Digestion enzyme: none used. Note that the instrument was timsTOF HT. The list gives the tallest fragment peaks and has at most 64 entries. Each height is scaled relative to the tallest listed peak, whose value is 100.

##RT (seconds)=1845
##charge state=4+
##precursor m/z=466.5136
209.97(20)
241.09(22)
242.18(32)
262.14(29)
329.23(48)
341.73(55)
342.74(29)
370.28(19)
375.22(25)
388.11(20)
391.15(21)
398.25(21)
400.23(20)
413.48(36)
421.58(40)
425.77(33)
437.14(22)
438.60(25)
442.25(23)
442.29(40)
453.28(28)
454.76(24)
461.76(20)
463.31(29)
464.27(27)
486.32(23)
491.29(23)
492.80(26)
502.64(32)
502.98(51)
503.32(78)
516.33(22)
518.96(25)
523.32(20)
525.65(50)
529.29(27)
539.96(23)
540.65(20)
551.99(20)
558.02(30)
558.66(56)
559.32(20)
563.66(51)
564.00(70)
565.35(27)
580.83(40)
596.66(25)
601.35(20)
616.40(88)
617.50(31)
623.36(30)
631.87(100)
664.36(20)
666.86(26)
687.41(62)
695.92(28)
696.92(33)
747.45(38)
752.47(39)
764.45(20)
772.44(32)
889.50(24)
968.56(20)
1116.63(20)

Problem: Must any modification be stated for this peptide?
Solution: Yes, the peptide has acetylation on the N-terminus.

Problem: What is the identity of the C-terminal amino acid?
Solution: Lysine (K).

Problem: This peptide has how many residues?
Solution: Residue count: 15.

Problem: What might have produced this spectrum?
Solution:
  [+42.0106]-MDAIKKKMQMLKLDK (99%)

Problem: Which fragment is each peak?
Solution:
ion	m/z
y2	262.14
y3	375.22
y10+++	421.58
y11+++	464.27
y4	503.32
int. KKKM	516.33
y13+++	525.65
y14+++	564.00
y5	616.40
y10-NH3++	623.36
y10++	631.87
y11-NH3++	687.41
y11++	695.92
y6	747.45
y12++	752.47
y9-H2O	1116.63